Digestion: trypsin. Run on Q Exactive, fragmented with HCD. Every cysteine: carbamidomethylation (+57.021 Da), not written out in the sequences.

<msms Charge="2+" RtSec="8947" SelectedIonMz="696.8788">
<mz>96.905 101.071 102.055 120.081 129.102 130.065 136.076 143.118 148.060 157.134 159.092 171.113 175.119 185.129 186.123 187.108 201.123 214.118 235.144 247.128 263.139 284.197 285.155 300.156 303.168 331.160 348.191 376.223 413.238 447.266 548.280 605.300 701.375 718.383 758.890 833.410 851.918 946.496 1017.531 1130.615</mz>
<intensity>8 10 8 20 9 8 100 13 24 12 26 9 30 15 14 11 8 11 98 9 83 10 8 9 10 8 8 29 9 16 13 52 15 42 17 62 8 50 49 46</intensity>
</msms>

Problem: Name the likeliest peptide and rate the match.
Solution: YVLALDLGTTGNR [0.99]

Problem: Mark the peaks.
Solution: immonium Y = 136.076 | internal-LG-CO = 143.118 | internal-LA-CO = 157.134 | internal-LG = 171.113 | y1 = 175.119 | internal-LA = 185.129 | a2 = 235.144 | b2 = 263.139 | internal-VLA = 284.197 | internal-ALD = 300.156 | b3 = 376.223 | internal-LALD = 413.238 | y5 = 548.280 | y6 = 605.300 | y7 = 718.383 | y8 = 833.410 | y9 = 946.496 | y10 = 1017.531 | y11 = 1130.615

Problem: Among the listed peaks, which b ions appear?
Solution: b2 and b3.

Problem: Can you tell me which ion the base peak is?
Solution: The signal at m/z 136.076 is annotated immonium Y: the immonium ion of tyrosine.

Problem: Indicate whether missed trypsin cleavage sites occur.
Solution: There are none.